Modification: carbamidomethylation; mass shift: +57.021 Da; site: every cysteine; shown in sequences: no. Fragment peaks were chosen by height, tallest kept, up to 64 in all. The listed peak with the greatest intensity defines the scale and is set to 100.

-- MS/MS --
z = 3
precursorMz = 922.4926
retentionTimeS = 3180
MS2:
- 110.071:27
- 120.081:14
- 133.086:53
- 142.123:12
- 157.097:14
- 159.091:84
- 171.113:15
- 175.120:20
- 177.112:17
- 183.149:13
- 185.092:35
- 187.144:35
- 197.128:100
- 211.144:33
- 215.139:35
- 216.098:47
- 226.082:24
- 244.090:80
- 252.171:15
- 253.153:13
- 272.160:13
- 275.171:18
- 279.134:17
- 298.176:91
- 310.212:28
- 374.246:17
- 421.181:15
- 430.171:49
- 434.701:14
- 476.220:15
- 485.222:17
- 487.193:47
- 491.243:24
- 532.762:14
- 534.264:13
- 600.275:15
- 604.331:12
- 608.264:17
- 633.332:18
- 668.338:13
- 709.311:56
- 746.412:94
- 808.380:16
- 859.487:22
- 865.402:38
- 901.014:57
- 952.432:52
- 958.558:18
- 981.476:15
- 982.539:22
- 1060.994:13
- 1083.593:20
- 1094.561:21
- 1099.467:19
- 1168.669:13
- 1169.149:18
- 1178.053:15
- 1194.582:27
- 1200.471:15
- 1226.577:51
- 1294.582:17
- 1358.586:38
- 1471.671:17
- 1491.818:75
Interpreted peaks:
746.412 y(15)^2+
159.091 imm. W
244.090 b(2)
1491.818 y(15)
901.014 y(18)^2+
430.171 b(3)
216.098 a(2)
487.193 b(4)
310.212 int PLV
110.071 imm. H
226.082 b(2)-H2O
859.487 y(9)
982.539 y(19)^2+
1083.593 y(21)^2+
958.558 y(10)
633.332 int PGHEIV
275.171 y(3)
421.181 int PGHE
600.275 b(5)
272.160 int GLT
534.264 int PGHEI
604.331 y(6)
Peptide call: NEWGLTTYPLVPGHEIVGVVTEVGAK, 0.90
Mods: none; Chemical formula: C127H197N31O38; Calculated monoisotopic mass: 2764.4436 Da; Precursor error: +4.5 ppm; Explained intensity: 42%
Another precursor seems to contribute: LTTPSFGDLNHLISATM[Oxidation]SGVTCCLR (3+, m/z 923.11): y(1) 175.120, b(2) 215.139, y(4) 608.264, y(5) 709.311, y(6) 808.380, y(7) 865.402, y(8) 952.432, y(9) 1099.467, y(12) 1358.586, y(13) 1471.671

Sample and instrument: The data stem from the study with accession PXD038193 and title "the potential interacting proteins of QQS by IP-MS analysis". Sampled organism(s): Arabidopsis thaliana. Sample details: material: anthers; time: flower stage 12-15; genotype: QQS overexpression (35S:QQS-Flag); extract: anti-FLAG immunoprecipitation. The protease here was trypsin. Data were collected with HCD fragmentation on LTQ.